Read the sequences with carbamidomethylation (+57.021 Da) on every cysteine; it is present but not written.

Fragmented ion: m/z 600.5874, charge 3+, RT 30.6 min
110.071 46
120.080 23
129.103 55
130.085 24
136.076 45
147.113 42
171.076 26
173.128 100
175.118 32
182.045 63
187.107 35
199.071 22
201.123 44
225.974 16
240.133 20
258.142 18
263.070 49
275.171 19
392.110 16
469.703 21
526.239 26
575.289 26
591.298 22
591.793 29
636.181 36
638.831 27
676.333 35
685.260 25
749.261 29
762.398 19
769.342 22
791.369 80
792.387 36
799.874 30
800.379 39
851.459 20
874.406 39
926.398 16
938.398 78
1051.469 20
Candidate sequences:
#1 DM[+15.9949]EEDIIM[+15.9949]DTSGHFK (almost certain)
Modified residues: oxidation on M2 and oxidation on M8; Theoretical neutral mass: 1798.7390 Da; Error: +0.8 ppm; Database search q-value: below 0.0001; Measured neutral mass: 1798.740 Da; Stretches of unproven order: D1-M2, E4-D5, S11-F14
Interpreted peaks:
- y7, 791.369
- y8, 938.398
- y1-H2O, 129.103
- b2, 263.070
- H immonium, 110.071
- y1, 147.113
- y8-CH4SO, 874.406
- b5, 636.181
- y6, 676.333
- b6, 749.261
- y5, 575.289
- y9++, 526.239
- b6-CH4SO, 685.260
- y1-NH3, 130.085
- F immonium, 120.080
- b2-CH4SO, 199.071
- y13++, 769.342
- y8++, 469.703
- y9, 1051.469
- b3, 392.110

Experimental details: The material is from Scophthalmus maximus. Cleaved with trypsin. Data were collected with HCD fragmentation on Q Exactive HF.